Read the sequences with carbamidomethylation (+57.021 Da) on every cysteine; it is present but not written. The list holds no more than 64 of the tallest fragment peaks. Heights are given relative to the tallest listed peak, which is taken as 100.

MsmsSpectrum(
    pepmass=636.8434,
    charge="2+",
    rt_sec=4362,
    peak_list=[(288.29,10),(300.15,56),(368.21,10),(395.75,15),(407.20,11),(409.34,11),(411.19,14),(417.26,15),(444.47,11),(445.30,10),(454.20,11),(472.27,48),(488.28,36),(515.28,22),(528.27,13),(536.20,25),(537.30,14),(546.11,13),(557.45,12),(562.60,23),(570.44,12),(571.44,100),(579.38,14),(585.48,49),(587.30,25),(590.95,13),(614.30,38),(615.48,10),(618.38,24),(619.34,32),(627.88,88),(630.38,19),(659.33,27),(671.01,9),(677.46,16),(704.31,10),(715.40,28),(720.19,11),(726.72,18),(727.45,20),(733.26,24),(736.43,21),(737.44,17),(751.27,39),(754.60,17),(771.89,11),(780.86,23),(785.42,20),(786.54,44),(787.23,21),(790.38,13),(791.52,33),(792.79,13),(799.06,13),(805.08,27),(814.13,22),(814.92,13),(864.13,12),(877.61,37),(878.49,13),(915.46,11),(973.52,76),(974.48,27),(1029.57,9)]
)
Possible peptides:
1. LDESLQVAERL: 0.99
Modifications: none
Molecular formula: C54H93N15O20
Cleavages seen: 6 of 10
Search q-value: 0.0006
Protein's organism: Homo sapiens
Precursor neutral mass: 1271.672 Da
Order not fixed by the main ion series: L1-E3, S4-L5, R10-L11
Matched peaks: 571.44 = b10++ or y10-H2O++, 627.88 = p-H2O++, 488.28 = y4, 715.40 = y6, 587.30 = y5, 785.42 = b7, 417.26 = y3, 915.46 = y8, 288.29 = y2

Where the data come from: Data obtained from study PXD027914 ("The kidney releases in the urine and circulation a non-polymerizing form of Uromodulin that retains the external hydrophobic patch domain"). The origin of the sample is Homo sapiens. Immunoprecipitation with anti-THP+EHP antibody; urea denaturation, TCEP reduction, chloroacetamide alkylation, PNGase F deglycosylation, trypsin/LysC or chymotrypsin digestion, C18 cleanup; Orbitrap Fusion Lumos (CID or EThcD) or Exploris 480 with FAIMS. The sample: method: Orbitrap Fusion Lumos, chymotrypsin digest, CID. The digestion used chymotrypsin. MS/MS fragmentation: CID. Fragment m/z values are accurate only to about 0.5.